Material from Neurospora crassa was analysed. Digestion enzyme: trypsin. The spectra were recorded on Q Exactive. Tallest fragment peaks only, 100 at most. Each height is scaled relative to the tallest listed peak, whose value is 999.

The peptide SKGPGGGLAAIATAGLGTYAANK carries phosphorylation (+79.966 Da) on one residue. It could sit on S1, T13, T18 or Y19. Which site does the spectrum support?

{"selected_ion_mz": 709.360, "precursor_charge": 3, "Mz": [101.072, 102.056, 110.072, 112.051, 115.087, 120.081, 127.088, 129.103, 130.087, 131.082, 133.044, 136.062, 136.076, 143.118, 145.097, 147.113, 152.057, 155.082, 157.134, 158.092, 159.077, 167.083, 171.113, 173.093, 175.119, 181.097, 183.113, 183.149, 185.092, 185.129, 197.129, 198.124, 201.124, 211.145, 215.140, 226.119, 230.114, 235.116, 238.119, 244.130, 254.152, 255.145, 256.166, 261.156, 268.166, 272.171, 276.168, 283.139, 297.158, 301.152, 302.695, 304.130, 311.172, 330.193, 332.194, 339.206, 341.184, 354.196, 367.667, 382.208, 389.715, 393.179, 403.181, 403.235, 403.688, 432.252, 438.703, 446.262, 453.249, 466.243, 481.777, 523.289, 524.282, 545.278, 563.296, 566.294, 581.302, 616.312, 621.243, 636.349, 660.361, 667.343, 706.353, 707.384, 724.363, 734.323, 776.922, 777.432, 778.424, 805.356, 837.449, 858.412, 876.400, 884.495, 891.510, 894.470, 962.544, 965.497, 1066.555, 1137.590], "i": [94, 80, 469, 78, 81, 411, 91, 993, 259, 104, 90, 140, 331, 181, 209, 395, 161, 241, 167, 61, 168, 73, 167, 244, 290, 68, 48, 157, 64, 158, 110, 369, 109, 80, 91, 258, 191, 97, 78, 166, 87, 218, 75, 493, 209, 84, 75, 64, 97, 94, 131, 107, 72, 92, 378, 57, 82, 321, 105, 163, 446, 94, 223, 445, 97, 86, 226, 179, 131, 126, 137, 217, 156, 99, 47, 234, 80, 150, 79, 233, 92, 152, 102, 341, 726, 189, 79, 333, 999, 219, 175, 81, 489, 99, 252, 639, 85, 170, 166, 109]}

The assignment to S1 agrees with b9++ at 403.181, b10++ at 438.703 and b10 at 876.400, while the assignment to T13 does not. Ion evidence (y7 at 724.363, b10 at 876.400 and y9 at 894.470) fits S1, not T18. y7 at 724.363, b10 at 876.400 and y9 at 894.470 will fit S1 but will not fit Y19. Site assignment: S1 (S[+79.9663]KGPGGGLAAIATAGLGTYAANK).

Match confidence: 0.99
Identified fragments:
m/z 127.088: GP-CO internal
m/z 129.103: y1-H2O
m/z 130.087: y1-NH3
m/z 131.082: y2++
m/z 136.076: immonium Y
m/z 143.118: GL-CO internal
m/z 145.097: AT-CO internal
m/z 147.113: y1
m/z 155.082: GP internal
m/z 157.134: LA-CO internal
m/z 159.077: GT internal
m/z 171.113: GL internal
m/z 173.093: AT internal
m/z 185.129: LA internal
m/z 198.124: b2-H3PO4
m/z 230.114: TAG internal
m/z 244.130: y2-NH3
m/z 255.145: b3-H3PO4
m/z 256.166: LAA internal
m/z 261.156: y2
m/z 301.152: ATAG internal
m/z 332.194: y3
m/z 354.196: b9-H3PO4++
m/z 367.667: b8++
m/z 382.208: PGGGL internal
m/z 389.715: b10-H3PO4++
m/z 393.179: GTYA internal
m/z 403.181: b9++
m/z 403.235: y4
m/z 438.703: b10++
m/z 446.262: b11-H3PO4++
m/z 453.249: PGGGLA internal
m/z 466.243: b6-H3PO4
m/z 481.777: b12-H3PO4++
m/z 566.294: y5
m/z 621.243: b7
m/z 636.349: b8-H3PO4
m/z 667.343: y6
m/z 706.353: y7-H2O
m/z 707.384: b9-H3PO4
m/z 724.363: y7
m/z 734.323: b8
m/z 778.424: b10-H3PO4
m/z 805.356: b9
m/z 837.449: y8
m/z 876.400: b10
m/z 891.510: b11-H3PO4
m/z 894.470: y9
m/z 962.544: b12-H3PO4
m/z 965.497: y10
m/z 1066.555: y11
m/z 1137.590: y12